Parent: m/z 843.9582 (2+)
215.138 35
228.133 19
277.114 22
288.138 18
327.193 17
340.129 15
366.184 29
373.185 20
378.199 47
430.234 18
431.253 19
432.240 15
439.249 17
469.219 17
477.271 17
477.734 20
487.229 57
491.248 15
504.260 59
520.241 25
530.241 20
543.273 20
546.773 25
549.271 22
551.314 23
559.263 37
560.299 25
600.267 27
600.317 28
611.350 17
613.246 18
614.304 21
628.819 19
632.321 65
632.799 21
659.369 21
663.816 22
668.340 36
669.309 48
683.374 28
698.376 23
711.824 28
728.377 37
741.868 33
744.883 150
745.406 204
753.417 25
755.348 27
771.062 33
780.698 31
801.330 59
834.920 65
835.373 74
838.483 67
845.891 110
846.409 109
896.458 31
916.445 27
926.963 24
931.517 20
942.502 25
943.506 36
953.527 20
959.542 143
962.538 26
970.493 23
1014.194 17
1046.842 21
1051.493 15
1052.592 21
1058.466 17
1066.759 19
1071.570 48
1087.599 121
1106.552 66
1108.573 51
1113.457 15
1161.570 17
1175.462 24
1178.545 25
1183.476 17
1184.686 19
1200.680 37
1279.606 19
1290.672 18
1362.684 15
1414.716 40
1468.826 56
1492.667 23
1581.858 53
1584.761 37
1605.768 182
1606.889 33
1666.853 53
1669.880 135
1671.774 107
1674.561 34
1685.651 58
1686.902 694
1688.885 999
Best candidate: VVQC(cam)LQK(hib)LQEDLK
Match probability: 90%
Formula: C73H127N19O24S
Theoretical neutral mass: 1685.9022 Da
Cleavages seen: 7 of 12
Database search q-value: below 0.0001
Precursor neutral mass: 1685.902 Da
Peak annotations: b4-H2O (469.22), b4 (487.23), y4 (504.26), b5 (600.32), y5-H2O (614.30), y5 (632.32), b6 (728.38), y11^2+ (744.88), y6 (745.41), b7 (942.50), y7 (959.54), y8 (1087.60), y9 (1200.68), p (1686.90)

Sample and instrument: The sample derives from Mus musculus. Sample conditions: material: kidney. Protein cleavage by trypsin. MS instrument: timsTOF Pro. Charge deconvolution was applied to those fragments whose charge was readable.